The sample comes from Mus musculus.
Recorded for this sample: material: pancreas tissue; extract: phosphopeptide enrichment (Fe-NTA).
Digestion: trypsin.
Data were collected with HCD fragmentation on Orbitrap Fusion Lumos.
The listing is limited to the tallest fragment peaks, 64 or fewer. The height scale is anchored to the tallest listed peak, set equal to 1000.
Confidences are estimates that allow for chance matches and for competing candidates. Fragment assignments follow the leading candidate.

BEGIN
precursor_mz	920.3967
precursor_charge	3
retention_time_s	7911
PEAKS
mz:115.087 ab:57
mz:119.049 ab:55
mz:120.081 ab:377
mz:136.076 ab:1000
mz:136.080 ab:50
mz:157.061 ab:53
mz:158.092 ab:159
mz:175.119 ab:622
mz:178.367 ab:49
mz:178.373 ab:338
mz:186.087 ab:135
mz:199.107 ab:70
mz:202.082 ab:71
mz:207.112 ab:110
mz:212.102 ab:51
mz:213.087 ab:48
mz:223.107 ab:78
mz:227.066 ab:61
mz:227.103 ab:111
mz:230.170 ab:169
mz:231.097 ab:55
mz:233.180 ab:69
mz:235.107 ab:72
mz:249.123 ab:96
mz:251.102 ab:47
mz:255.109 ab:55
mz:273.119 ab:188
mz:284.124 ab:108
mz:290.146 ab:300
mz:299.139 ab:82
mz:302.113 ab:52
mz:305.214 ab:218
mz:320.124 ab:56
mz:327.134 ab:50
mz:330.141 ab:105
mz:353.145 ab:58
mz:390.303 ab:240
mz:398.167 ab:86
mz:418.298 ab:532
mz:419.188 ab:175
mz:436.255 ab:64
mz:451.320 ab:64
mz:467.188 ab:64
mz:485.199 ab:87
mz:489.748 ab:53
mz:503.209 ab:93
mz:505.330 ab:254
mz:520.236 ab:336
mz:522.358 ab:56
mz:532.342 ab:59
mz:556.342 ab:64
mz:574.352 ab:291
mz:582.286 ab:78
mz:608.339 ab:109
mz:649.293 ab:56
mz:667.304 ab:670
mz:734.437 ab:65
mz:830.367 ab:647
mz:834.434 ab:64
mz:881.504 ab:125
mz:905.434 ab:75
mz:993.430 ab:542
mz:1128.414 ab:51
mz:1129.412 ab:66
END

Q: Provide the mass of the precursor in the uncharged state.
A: With 1.00728 as the proton mass, (m/z − 1.00728) × 3 = 2758.168 Da.

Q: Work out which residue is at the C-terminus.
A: R, that is, arginine.

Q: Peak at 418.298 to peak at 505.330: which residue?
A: With a residue mass of 87.032, serine (S) matches the gap of 87.032.

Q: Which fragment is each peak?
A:
- immonium F, 120.081
- immonium Y, 136.076
- y1-NH3, 158.092
- y1, 175.119
- int. NA, 186.087
- int. PE-CO, 199.107
- int. SN, 202.082
- int. AY-CO, 207.112
- int. TE-H2O, 213.087
- int. YS-CO, 223.107
- int. PE, 227.103
- int. TE, 231.097
- int. AY, 235.107
- int. FT, 249.123
- int. YS, 251.102
- y2-NH3, 273.119
- int. PEG, 284.124
- y2, 290.146
- int. YY-CO, 299.139
- cleaved tag, 305.214
- int. YY, 327.134
- int. GSNA, 330.141
- a1, 390.303
- b1, 418.298
- y3, 419.188
- int. PEGSN, 485.199
- y4-NH3, 503.209
- b2, 505.330
- y4, 520.236
- b3, 608.339
- y5-H2O, 649.293
- y5, 667.304
- y6, 830.367
- b5, 834.434
- y7, 993.430

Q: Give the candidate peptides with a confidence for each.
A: [+304.2071]-ISCPEGSNAYSSYCYYFTEDR [fairly high, 90%]

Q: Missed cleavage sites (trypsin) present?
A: It has none.